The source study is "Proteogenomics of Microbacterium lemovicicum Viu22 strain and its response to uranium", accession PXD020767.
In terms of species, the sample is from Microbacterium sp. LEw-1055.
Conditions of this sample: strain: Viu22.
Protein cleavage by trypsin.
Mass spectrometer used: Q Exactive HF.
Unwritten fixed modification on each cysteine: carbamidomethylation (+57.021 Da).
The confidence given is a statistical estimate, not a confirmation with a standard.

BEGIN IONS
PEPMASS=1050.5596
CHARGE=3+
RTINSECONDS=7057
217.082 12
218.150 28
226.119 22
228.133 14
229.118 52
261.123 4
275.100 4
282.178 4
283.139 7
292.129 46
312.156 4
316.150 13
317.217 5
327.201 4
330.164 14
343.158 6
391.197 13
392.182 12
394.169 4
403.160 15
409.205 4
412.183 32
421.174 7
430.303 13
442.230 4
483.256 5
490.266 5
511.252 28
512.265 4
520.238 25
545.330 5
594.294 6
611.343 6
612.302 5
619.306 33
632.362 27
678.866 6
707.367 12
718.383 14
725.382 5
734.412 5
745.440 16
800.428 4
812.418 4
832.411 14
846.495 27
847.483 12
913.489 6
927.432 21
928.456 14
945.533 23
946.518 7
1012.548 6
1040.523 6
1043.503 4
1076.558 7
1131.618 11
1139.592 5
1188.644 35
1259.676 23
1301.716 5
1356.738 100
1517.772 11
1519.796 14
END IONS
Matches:
  VEYQVVNLDKLSELYPAGGEVTISDLVAK (0.99)
Modifications: none | Share of listed intensity explained: 80% | Bond coverage: 20 of 28 | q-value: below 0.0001 | Stretches of unproven order: V1-E2, L8-K10, S12-E13, A17-G18, G19-V21, A28-K29
Annotated peaks:
- 217.082: internal SE
- 218.150: y2
- 226.119: internal PAG
- 228.133: internal QV
- 229.118: b2
- 261.123: internal YP
- 283.139: internal PAGG
- 292.129: internal YQ
- 312.156: internal LSE-H2O
- 316.150: internal ISD
- 317.217: y3
- 327.201: internal QVV
- 330.164: internal LSE
- 343.158: internal NLD
- 391.197: internal YQV
- 392.182: b3
- 403.160: internal EYQ-H2O
- 412.183: internal PAGGE
- 421.174: internal EYQ
- 430.303: y4
- 442.230: internal VNLD
- 490.266: internal YQVV
- 511.252: internal PAGGEV
- 520.238: b4
- 545.330: y5
- 619.306: b5
- 632.362: y6
- 678.866: y14²⁺
- 718.383: b6
- 745.440: y7
- 832.411: b7
- 846.495: y8
- 1043.503: b9-NH3
- 1131.618: y11
- 1188.644: b10
- 1259.676: y13
- 1301.716: b11
- 1356.738: y14
- 1517.772: b13
- 1519.796: y15